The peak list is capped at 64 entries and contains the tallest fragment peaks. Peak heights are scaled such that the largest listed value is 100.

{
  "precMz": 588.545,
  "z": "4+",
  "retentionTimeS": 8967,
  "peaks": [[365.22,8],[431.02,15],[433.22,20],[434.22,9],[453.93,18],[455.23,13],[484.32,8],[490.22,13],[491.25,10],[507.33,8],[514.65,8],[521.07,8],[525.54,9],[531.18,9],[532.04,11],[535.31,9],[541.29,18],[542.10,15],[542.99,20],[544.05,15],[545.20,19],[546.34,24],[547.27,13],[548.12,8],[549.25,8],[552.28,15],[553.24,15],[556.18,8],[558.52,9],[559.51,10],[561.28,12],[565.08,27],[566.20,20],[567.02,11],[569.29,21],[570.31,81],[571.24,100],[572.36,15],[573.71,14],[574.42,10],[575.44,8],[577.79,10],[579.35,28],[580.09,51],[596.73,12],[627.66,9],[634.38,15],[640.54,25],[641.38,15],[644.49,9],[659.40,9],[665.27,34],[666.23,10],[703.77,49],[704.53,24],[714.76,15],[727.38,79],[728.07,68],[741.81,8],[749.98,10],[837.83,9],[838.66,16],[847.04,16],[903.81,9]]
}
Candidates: not identified
Neutral mass: 2350.151 Da

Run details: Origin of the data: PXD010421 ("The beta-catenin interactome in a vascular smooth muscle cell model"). Taxonomy: Rattus norvegicus. Experimental condition: strain: A10 (ATCC CRL-1476); material: aortic vascular smooth muscle cells; medium: high glucose DMEM with 10% fetal bovine serum; treatment: anti-beta-catenin antibody pull-down; extract: immunoprecipitate eluate. Proteins were cut into peptides with trypsin. The instrument was LTQ Orbitrap Elite, and the fragmentation method was CID. Fragment m/z values are accurate only to about 0.5.